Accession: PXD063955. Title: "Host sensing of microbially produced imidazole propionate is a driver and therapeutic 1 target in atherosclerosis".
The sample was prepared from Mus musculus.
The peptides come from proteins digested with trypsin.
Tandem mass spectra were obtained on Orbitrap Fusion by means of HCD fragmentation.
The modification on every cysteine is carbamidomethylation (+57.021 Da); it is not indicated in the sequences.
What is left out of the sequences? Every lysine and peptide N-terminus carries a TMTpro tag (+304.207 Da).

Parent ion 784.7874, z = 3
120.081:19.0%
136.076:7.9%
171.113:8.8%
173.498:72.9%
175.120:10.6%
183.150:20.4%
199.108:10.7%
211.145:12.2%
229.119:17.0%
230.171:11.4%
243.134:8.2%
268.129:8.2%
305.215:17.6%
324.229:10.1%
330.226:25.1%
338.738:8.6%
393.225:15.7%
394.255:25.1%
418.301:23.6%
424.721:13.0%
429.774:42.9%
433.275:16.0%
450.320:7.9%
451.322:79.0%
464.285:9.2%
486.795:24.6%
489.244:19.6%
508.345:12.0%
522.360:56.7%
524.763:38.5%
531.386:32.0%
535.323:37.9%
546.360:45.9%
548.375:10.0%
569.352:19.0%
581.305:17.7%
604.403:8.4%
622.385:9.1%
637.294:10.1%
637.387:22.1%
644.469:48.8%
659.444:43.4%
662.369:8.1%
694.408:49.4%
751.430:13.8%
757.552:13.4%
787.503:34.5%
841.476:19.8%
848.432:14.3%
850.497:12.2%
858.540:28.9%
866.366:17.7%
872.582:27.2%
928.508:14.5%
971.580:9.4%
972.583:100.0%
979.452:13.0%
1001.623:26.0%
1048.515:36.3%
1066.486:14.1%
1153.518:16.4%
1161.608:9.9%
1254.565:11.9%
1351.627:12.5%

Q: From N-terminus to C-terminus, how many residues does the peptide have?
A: 16 amino acid residues.

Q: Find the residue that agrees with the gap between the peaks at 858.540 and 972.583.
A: The match is asparagine (N): gap 114.043, residue mass 114.043.

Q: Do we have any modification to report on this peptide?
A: Affirmative: deamidation on N14.

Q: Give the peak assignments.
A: F immonium (120.081) | cleaved tag (305.215) | internal PIL (324.229) | b1 (433.275) | y1 (451.322) | y2 (522.360) | b2 (546.360) | y3 (637.387) | b3 (659.444) | y4 (694.408) | b4 (787.503) | y5 (841.476) | b5 (858.540) | y6 (928.508) | b6 (972.583)

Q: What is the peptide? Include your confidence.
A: QLLQANPILESFGN[Deamidated]AK
Estimated confidence: 99%

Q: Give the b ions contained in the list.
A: b1, b2, b3, b4, b5 and b6.